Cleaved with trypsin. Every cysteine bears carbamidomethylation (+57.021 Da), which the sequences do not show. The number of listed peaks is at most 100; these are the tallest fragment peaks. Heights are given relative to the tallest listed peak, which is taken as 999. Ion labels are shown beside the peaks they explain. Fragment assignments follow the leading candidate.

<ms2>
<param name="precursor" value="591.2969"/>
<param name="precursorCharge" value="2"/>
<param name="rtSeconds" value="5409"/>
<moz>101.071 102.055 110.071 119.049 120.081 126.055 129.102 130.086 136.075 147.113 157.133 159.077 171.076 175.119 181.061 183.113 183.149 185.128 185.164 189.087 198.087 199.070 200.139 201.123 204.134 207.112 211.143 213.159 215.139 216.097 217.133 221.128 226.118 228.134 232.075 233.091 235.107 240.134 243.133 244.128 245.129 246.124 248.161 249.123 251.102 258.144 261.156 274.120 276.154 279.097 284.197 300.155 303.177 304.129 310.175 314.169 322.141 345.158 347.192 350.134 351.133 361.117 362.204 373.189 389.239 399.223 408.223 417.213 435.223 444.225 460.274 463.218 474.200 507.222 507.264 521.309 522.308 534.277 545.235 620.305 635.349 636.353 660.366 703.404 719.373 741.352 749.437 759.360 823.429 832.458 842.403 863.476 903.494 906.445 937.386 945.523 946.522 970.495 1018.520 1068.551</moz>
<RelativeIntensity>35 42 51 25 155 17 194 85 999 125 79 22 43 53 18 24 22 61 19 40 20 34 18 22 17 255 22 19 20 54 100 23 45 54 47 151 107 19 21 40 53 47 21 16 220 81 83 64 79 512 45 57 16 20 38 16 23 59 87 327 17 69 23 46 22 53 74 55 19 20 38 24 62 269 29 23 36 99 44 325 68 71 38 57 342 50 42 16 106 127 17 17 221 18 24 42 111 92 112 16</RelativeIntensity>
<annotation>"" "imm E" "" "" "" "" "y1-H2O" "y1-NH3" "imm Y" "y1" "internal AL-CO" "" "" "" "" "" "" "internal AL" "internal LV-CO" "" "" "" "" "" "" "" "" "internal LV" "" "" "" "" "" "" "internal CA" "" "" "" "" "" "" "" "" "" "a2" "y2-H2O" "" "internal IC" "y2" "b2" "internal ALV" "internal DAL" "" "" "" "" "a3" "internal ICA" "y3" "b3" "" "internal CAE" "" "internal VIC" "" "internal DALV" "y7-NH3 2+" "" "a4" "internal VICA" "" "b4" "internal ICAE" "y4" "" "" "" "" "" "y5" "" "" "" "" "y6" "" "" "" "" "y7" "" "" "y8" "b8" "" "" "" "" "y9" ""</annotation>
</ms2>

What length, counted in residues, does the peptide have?
10 residues.

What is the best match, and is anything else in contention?
YDALVICAEK [confident]

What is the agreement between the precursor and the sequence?
Using the theoretical m/z of 591.2972, one obtains an error of -0.5 ppm.

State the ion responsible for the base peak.
For m/z 136.075, the assignment is imm Y: the immonium ion of tyrosine.

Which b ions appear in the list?
b2, b3, b4 and b8.

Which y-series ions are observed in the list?
y1, y2, y3, y4, y5, y6, y7, y8 and y9.